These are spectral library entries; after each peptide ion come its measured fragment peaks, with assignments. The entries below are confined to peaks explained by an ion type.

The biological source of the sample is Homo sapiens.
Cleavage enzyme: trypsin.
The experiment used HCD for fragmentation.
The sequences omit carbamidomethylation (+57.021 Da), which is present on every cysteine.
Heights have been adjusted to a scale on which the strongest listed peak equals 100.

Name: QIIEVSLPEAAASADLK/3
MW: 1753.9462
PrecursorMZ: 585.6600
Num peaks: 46
129.103 38 y1-H2O
130.087 15 y1-NH3
147.113 26 y1
183.114 9 int. SL-H2O
199.109 60 int. PE-CO
199.182 9 int. II-CO
201.124 11 int. SL
214.156 22 a2
224.140 15 b2-H2O
227.104 100 int. PE
227.176 8 int. II
242.151 19 b2
242.187 12 y2-H2O
243.135 29 int. IE
260.198 71 y2
274.104 20 int. SAD
280.131 10 int. PEA-H2O
298.141 58 int. PEA
316.152 9 int. EVS
337.224 10 b3-H2O
338.208 16 b3-NH3
342.204 9 int. IEV
345.142 13 int. ASAD
355.236 12 b3
356.219 9 int. IIE
369.179 16 int. PEAA
375.226 14 y3
411.226 9 int. LPEA
440.215 14 int. PEAAA
446.262 13 y4
466.270 19 b4-H2O
467.254 13 b4-NH3
484.282 14 b4
486.756 23 y10 2+
533.295 41 y5
565.339 11 b5-H2O
604.333 53 y6
652.369 27 b6-H2O
670.381 11 b6
675.370 50 y7
746.408 85 y8
765.456 16 b7-H2O
783.464 8 b7
857.441 10 y9-H2O
875.451 31 y9
972.504 27 y10
Assignment confidence: confident, 99%

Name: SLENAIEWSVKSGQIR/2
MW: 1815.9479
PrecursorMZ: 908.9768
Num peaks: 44
173.128 48 a2
175.119 21 y1
186.087 7 int. NA
201.123 41 b2
226.081 4 int. EN-H2O
244.092 7 int. EN
288.203 3 y2
297.119 6 int. ENA-H2O
299.171 4 int. NAI
315.130 11 int. ENA
330.166 11 b3
428.212 9 int. LENA
444.208 10 b4
473.282 25 y4
497.233 15 b5-H2O
498.220 28 b5-NH3
515.245 63 b5
560.314 52 y5
600.337 3 a6
610.318 8 b6-H2O
611.307 9 b6-NH3
628.335 14 b6
651.862 15 y11 2+
687.379 9 y12 2+
688.408 49 y6
735.888 6 y13-NH3 2+
740.351 8 b7-NH3
744.403 21 y13 2+
744.902 23 y13 2+ iso1
757.372 9 b7
787.479 27 y7
808.924 22 y14 2+
809.420 24 y14 2+ iso1
874.508 75 y8
899.974 14 p-H2O 2+
900.469 24 p-NH3 2+
943.460 7 b8
1043.565 7 y9-NH3
1060.588 84 y9
1171.612 8 y10-H2O
1189.630 100 y10
1302.718 39 y11
1373.756 13 y12
1487.793 9 y13
Assignment confidence: confident, 99%